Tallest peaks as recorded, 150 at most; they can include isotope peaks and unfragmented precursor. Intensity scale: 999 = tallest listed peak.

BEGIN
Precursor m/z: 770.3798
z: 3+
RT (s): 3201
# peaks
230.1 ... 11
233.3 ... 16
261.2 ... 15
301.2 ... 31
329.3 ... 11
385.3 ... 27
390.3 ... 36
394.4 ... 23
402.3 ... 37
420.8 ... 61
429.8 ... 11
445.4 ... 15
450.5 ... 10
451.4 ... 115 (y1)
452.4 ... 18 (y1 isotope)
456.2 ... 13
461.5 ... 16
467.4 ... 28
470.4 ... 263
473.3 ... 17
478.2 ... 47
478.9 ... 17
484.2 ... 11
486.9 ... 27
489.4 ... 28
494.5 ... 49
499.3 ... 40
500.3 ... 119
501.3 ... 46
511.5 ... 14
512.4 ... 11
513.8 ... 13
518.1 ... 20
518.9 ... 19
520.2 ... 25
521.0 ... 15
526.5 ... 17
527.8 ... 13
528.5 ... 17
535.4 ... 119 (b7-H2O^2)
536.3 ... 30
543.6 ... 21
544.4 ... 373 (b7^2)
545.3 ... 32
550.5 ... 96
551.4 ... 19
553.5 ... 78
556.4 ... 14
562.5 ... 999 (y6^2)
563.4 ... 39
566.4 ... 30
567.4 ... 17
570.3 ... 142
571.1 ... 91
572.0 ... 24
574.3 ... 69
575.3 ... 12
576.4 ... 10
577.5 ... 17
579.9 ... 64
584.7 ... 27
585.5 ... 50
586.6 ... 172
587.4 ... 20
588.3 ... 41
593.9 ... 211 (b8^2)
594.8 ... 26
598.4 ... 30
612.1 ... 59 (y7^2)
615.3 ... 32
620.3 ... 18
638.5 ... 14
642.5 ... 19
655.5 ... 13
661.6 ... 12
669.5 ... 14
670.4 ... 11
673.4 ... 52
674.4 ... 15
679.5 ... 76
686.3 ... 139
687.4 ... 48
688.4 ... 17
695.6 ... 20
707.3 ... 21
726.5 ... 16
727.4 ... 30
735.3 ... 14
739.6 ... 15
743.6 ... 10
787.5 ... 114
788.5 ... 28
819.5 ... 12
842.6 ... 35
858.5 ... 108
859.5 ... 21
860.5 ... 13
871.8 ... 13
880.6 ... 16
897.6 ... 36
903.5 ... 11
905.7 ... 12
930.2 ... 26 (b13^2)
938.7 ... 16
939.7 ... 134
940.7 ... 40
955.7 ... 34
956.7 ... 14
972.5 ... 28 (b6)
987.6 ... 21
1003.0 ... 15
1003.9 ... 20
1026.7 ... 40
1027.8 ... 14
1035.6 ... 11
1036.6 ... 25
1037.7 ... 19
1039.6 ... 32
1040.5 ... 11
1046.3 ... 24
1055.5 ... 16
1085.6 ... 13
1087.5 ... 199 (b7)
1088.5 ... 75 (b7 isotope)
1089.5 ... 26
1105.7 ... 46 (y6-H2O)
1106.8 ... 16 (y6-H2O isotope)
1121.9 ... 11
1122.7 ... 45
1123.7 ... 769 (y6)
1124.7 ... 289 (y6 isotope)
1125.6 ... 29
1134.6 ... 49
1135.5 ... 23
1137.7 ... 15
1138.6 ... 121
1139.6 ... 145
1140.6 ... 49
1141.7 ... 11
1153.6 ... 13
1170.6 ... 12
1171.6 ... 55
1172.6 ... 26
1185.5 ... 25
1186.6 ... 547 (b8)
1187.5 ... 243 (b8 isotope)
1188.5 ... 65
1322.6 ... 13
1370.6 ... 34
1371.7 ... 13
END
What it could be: {"(itraq8)-YNGAMMDVWDAHYK(itraq8)": "65%"}
Measured neutral mass: 2308.118 Da

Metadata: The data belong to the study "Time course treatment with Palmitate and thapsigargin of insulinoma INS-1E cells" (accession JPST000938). Organism of origin: Rattus rattus. Sample details: material: INS-1E insulinoma cells; strain: INS-1E. Proteins were digested with trypsin. These are CID spectra acquired on LTQ Orbitrap Velos. Low-resolution MS/MS; allow 0.5 m/z on fragment masses.